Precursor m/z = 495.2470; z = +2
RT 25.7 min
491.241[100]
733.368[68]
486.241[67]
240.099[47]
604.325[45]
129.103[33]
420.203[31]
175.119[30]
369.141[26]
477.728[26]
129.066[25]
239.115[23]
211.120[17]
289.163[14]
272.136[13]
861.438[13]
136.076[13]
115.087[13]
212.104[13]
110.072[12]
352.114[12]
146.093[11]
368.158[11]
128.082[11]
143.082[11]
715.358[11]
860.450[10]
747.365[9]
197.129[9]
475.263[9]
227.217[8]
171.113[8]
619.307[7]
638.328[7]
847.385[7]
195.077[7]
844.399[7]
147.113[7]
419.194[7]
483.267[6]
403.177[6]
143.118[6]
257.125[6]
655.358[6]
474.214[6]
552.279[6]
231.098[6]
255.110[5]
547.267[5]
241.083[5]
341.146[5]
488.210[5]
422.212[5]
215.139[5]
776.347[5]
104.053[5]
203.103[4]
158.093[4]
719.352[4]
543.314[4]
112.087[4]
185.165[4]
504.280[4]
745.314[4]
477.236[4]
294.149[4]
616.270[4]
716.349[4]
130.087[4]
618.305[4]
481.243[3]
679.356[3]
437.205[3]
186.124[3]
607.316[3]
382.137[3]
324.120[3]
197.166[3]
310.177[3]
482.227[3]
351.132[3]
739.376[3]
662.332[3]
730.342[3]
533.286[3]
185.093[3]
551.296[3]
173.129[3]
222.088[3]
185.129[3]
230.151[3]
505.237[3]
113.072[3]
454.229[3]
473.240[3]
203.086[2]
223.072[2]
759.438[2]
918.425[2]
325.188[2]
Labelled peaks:
- 175.119: y1
- 289.163: y2
- 420.203: y3
- 491.241: y4
- 604.325: y5
- 733.368: y6
- 257.125: b2
- 158.093: y1-NH3
- 272.136: y2-NH3
- 403.177: y3-NH3
- 474.214: y4-NH3
- 294.149: y5-NH3^2
- 715.358: y6-H2O
- 716.349: y6-NH3
- 844.399: y7-NH3
- 422.212: y7-H2O^2
- 239.115: b2-H2O
- 240.099: b2-NH3
- 368.158: b3-H2O
- 369.141: b3-NH3
- 481.243: b4-H2O
- 482.227: b4-NH3
- 552.279: b5-H2O
- 486.241: precursor-H2O^2
- 185.129: internal IA
- 203.086: internal AM
- 104.053: immonium M
- 112.087: immonium R-NH3
Plausible peptides:
1. QQEIAMNR: near certain, 99%
Elemental formula: C39H68N14O14S; Precursor error: +3.5 ppm; Cleavages seen: 6 of 7; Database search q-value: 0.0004; Protein: Unconventional myosin-VI (myo6b, A0A8M1N1X8); Position in protein: 1141-1148; Organism: Danio rerio; Neutral mass: 988.479 Da; Order not shown by the fragments: none

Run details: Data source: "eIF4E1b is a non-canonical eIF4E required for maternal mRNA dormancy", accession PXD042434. Sample from Danio rerio. The study asks how the germline-specific cap-binding protein eIF4E1b stores and represses maternal mRNAs in zebrafish. Interaction partners were identified by anti-GFP immunoprecipitation with mass spectrometry from oocytes and embryos expressing GFP-tagged eIF4E1b or eIF4E1c, with wild-type lysates as bead controls. TMT proteomics of embryo stages and proteomics of mutant gonads were also performed. Digested with trypsin. These are HCD spectra.